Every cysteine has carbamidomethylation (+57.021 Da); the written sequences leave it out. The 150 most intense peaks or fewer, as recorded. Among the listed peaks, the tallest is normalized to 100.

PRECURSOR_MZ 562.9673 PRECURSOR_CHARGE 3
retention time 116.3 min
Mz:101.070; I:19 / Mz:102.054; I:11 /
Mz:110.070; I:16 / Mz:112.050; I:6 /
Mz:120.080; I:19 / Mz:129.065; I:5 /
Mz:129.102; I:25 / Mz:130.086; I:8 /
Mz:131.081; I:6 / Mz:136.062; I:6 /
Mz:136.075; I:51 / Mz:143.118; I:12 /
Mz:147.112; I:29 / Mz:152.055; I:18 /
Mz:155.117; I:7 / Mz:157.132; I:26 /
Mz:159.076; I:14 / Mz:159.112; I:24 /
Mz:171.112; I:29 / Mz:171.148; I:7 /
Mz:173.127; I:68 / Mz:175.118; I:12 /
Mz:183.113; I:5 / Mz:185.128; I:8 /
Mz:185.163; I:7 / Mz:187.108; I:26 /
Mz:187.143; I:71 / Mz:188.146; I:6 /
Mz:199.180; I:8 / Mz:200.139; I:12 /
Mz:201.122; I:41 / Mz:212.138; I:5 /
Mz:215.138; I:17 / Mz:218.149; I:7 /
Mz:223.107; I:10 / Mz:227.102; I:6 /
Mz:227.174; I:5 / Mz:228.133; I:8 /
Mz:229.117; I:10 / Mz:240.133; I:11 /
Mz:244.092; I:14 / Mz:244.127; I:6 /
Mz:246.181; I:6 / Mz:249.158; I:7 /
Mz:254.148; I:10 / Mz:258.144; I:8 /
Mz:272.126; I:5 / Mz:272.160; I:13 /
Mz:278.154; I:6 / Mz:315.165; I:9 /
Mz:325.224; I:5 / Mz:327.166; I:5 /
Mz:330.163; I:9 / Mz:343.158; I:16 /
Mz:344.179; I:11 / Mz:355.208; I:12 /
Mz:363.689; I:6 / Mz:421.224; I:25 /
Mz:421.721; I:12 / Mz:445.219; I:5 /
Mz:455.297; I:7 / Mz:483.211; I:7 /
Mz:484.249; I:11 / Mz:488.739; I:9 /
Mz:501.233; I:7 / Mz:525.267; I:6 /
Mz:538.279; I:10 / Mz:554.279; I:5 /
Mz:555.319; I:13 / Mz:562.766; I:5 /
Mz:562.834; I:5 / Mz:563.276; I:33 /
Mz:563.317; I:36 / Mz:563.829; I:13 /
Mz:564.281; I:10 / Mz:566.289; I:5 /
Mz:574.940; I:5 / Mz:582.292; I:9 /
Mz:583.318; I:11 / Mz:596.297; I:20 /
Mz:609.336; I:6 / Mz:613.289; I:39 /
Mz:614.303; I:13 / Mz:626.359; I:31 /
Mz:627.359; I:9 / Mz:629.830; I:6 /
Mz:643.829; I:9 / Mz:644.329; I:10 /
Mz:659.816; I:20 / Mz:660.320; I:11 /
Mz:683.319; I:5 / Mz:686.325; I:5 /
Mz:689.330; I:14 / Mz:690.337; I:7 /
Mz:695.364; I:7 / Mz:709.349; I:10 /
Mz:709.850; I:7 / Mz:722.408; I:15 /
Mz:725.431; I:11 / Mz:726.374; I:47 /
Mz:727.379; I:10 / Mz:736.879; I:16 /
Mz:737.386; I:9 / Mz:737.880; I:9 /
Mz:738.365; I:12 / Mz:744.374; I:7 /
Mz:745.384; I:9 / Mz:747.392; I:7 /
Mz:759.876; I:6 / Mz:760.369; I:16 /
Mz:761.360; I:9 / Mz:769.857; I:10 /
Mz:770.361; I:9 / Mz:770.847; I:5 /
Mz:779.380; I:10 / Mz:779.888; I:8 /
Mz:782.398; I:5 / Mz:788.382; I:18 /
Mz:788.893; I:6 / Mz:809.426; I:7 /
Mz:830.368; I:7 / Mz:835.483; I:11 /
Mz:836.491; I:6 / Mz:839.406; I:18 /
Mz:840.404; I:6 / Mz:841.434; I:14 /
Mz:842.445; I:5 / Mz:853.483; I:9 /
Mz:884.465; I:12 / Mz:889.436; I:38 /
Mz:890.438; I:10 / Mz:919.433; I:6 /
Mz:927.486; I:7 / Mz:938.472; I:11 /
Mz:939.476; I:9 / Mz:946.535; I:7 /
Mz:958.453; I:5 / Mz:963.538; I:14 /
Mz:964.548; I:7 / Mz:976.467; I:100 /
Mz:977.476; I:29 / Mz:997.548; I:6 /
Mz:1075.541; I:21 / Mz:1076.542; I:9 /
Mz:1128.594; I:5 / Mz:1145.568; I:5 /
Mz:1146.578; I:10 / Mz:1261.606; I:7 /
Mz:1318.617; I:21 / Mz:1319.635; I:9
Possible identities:
1) TISVASMIHDIQLMK (confidence 0.90)
Modifications: none; Molecular formula: C73H127N19O22S2; Theoretical neutral mass: 1685.8844 Da; Mass error: -2.6 ppm; Bonds covered: 6 of 14; Observed mass: 1685.880 Da; Residues the ladder does not order: T1-I2, S3-V4, A5-M7, H9-L13
Fragment assignments: y1 (147.112) | y2 (278.154) | y7 (884.465) | y8 (997.548) | y11++ (643.829) | y13++ (736.879) | b2 (215.138) | y1-H2O (129.102) | y1-NH3 (130.086) | a2 (187.143) | imm(Q) (101.070) | imm(H) (110.070) | a2 isotope (188.146) | y11++ isotope (644.329) | y13++ isotope (737.386) | y13++ 2nd isotope (737.880)
Another precursor seems to contribute: IGTVGDAVSYIEEHAK (3+), giving b2 (171.112) | y2 (218.149) | b3 (272.160) | y3 (355.208) | y4 (484.249) | y5 (613.289) | y6 (726.374) | y7 (889.436) | y8 (976.467) | y9 (1075.541) | y10 (1146.578) | y11 (1261.606) | y12 (1318.617)

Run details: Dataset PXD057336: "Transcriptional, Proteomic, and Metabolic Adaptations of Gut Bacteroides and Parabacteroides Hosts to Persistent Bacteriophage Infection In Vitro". Digested with trypsin. Acquisition details: instrument Orbitrap Exploris 480, fragmentation HCD.